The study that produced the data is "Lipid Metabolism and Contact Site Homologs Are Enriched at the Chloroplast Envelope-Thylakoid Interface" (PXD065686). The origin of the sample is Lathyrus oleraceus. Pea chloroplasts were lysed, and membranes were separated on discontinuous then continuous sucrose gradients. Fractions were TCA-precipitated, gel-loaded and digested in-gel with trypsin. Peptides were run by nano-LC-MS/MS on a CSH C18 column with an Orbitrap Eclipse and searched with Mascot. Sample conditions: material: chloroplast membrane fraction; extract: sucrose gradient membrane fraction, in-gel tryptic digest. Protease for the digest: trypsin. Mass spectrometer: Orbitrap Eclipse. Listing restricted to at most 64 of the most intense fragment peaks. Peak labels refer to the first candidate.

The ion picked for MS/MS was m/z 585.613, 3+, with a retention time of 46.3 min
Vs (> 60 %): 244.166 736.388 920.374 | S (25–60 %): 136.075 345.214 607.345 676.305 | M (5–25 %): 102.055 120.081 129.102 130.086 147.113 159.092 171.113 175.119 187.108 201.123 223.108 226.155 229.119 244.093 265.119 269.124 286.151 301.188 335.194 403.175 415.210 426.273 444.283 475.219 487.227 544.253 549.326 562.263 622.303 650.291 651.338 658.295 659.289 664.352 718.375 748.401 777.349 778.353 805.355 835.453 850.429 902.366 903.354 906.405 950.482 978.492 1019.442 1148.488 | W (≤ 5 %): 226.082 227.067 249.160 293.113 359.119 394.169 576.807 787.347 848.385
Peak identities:
y1 147.113
y2 244.166
y3 345.214
y4 444.283
y5 607.345
y6 736.388
y7 835.453
y8 950.482
b2 286.151
b4 562.263
b5 676.305
b6 805.355
b6^2 403.175
b7 920.374
b8 1019.442
b9 1148.488
y1-H2O 129.102
y1-NH3 130.086
y2-H2O 226.155
y4-H2O 426.273
y6-H2O 718.375
b2-NH3 269.124
b3-H2O 415.210
b4-H2O 544.253
b5-H2O 658.295
b6-H2O^2 394.169
b7-H2O 902.366
b7-NH3 903.354
a1 102.055
a6 777.349
internal-VT 201.123
internal-EN-H2O 226.082
internal-VE 229.119
internal-EN 244.093
internal-EY-CO 265.119
internal-EY 293.113
internal-NED 359.119
immonium F 120.081
immonium Y 136.075
Top candidate: ERFENEDVEYVTPK
Chance of being right: 0.99
Runners-up: n/a
Modifications: none
Elemental formula: C77H115N19O28
Calculated monoisotopic mass: 1753.8159 Da
Share of listed intensity explained: 79%
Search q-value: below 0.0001
From protein: AIG1-type G domain-containing protein (KIW84_050072, A0A9D4WIU8)
Taxon: Pisum sativum
Order taken from the database: E1-R2, F3-E4